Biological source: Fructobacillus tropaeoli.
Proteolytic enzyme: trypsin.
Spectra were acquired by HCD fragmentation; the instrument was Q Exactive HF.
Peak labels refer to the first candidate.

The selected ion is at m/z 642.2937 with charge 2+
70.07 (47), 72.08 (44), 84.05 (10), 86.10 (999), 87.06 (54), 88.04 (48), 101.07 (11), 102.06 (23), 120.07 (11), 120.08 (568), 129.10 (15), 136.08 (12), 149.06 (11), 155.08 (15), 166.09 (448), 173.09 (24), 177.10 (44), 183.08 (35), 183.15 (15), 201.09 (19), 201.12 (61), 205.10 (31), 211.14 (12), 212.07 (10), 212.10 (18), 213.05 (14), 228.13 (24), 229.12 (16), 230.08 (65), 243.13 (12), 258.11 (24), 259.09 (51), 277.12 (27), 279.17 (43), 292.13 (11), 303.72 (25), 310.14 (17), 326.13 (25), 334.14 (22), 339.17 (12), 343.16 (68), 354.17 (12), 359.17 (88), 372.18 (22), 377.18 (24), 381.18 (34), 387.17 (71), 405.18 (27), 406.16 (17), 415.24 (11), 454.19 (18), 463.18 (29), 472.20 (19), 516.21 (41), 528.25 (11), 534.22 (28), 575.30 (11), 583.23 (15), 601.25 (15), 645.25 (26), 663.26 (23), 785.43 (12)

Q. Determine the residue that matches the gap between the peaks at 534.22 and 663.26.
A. Spacing 129.04 -> glutamate (E), residue mass 129.04.

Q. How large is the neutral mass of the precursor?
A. Applying (m/z − 1.00728) × 2 yields 1282.573 Da.

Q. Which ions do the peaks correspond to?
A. immonium L/I = 86.10, immonium F = 120.08, y1 = 166.09, b4-H2O = 387.17, int. LND = 343.16, int. ND = 230.08, int. DL-CO = 201.12, immonium N = 87.06, int. EE = 259.09, immonium D = 88.04, int. GF-CO = 177.10, y2 = 279.17, b5-H2O = 516.21, b2-H2O = 183.08, int. GF = 205.10, int. GFEE = 463.18, b5 = 534.22, int. FE = 277.12, b4 = 405.18, b6-H2O = 645.25, a4 = 377.18, b3 = 258.11, a2 = 173.09, int. LN = 228.13, b6 = 663.26, a1 = 102.06, int. GFE = 334.14, int. EEL = 372.18, int. ELND = 472.20, b2 = 201.09, int. FEE = 406.16, int. DL = 229.12, int. EEL-H2O = 354.17, int. EL = 243.13, immonium E-H2O = 84.05

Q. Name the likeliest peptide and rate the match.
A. EAGFEELNDLF 99%